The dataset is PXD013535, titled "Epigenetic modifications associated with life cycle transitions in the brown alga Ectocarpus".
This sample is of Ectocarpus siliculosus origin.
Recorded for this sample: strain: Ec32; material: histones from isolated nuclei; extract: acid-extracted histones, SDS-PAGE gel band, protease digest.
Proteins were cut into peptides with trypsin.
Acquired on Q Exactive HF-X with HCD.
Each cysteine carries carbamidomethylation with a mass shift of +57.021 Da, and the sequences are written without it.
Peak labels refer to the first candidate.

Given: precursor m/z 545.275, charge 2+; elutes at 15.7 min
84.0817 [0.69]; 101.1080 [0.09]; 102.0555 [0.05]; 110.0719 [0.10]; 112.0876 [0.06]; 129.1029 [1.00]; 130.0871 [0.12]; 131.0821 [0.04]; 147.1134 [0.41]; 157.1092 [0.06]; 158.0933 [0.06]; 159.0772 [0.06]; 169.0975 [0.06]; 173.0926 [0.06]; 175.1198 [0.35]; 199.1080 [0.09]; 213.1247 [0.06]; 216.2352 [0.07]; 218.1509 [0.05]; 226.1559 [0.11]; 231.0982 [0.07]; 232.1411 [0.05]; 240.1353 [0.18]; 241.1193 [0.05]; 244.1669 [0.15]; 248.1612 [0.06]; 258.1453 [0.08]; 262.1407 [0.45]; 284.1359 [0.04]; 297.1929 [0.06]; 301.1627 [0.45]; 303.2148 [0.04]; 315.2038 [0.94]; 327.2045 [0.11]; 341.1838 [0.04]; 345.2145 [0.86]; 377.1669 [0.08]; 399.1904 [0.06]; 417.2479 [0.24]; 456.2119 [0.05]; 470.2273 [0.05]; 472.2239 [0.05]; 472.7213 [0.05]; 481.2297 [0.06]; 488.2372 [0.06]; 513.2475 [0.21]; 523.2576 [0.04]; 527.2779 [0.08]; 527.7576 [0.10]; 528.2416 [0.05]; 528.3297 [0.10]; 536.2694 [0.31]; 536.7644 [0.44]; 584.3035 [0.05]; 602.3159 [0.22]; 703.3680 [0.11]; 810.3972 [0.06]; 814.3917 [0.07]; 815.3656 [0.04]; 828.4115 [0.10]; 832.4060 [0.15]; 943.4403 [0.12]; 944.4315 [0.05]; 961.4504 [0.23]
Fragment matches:
147.1134: y1 +K
262.1407: y2 +D
377.1669: y3 +D
602.3159: y5 +PK
703.3680: y6 +T
832.4060: y7 +E
961.4504: y8 +E
481.2297: y8^2
258.1453: b2 +KE
488.2372: b4 +ET
828.4115: b7 +PKD
943.4403: b8 +D
472.2239: b8^2
129.1029: y1-H2O
130.0871: y1-NH3
584.3035: y5-H2O
814.3917: y7-H2O
944.4315: y8-NH3
240.1353: b2-H2O
241.1193: b2-NH3
470.2273: b4-H2O
810.3972: b7-H2O
101.1080: a1
536.2694: parent-H2O^2
536.7644: parent-NH3^2
327.2045: int(TPK)
341.1838: int(PKD)
456.2119: int(PKDD)
84.0817: immonium K-NH3
102.0555: immonium E
472.7213: b8^2 isotope
Leading candidate: KEETPKDDK
How sure: high, 99%
Modified residues: none; Elemental formula: C45H76N12O19; Theoretical neutral mass: 1088.5350 Da; Bond coverage: 7 of 8